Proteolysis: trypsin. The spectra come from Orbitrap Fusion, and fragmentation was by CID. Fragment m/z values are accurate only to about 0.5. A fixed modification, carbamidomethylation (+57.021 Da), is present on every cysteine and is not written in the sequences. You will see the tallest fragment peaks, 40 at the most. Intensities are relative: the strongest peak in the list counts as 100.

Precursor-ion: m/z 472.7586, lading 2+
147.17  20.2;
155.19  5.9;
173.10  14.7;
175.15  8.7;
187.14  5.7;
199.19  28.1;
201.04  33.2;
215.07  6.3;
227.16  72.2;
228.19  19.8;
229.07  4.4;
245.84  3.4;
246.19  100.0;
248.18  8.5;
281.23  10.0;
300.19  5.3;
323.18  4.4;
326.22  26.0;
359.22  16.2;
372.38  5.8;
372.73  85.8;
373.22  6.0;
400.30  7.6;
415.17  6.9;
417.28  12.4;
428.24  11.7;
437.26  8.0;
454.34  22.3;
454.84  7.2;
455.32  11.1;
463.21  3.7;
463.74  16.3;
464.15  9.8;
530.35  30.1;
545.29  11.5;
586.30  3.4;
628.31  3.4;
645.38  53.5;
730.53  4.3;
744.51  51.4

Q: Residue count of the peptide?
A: Peptide length = 8 residues.

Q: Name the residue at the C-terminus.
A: It is arginine (R).

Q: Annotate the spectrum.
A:
175.15,y(1) +R
417.28,y(3) +NK
530.35,y(4) +L
645.38,y(5) +D
323.18,y(5)²⁺
744.51,y(6) +V
372.73,y(6)²⁺
437.26,y(7)²⁺ +E
201.04,b(2) +AE
300.19,b(3) +V
415.17,b(4) +D
400.30,y(3)-NH3
628.31,y(5)-NH3
428.24,y(7)-H2O²⁺
173.10,a(2)
463.74,prec-H2O²⁺

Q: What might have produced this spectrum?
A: AEVDLNKR (confidence 99%)

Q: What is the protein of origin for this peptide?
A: 40S ribosomal protein S18 (AB1Y20_019930, A0AB34JVX1), residues 49 to 56.